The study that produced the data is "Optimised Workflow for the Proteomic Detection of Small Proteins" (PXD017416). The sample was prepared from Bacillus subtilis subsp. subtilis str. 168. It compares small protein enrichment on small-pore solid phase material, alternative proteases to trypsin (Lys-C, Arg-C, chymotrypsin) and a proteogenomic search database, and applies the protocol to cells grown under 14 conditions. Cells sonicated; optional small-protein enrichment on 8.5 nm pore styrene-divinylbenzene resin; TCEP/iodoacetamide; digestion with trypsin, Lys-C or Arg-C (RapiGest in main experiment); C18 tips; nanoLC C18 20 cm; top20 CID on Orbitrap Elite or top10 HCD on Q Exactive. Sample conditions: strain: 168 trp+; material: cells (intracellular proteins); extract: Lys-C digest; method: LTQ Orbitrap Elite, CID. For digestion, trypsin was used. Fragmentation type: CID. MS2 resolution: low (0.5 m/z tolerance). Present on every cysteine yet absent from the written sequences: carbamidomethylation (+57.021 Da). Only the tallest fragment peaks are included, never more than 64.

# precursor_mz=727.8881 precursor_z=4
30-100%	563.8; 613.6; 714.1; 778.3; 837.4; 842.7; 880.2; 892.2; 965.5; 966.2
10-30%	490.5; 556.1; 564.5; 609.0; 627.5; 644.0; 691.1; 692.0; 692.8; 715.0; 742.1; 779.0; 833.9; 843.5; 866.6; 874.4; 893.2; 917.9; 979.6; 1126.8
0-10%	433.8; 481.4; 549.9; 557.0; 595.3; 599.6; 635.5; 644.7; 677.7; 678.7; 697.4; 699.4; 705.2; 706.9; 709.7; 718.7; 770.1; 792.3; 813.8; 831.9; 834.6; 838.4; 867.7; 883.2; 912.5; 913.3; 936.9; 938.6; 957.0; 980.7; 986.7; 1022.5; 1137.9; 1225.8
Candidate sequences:
1) TGLQARPAALFVQEANRFTSDVFLEK: very high
Molecular formula: C131H206N36O39 | Error: -0.3 ppm | Share of listed intensity explained: 68% | Organism: Bacillus subtilis
Fragment annotation:
b9(2+) 433.8
b10(2+) 490.5
b11(2+) 563.8
y15(3+) 595.3
b17(3+) 609.0
b12(2+) 613.6
b6 627.5
y5 635.5
b13(2+) 677.7
y12(2+) 714.1
b14(2+) 742.1
y13(2+) 778.3
y21(3+) 813.8
b16(2+) 834.6
y7 837.4
y7 isotope 838.4
y14(2+) 842.7
b9 866.6
b9 isotope 867.7
y23(3+) 880.2
y15(2+) 892.2
b17(2+) 912.5
y24(3+) 917.9
y8 938.6
y16(2+) 965.5
b10 979.6
b10 isotope 980.7
b11 1126.8
b21(2+) 1137.9
b12 1225.8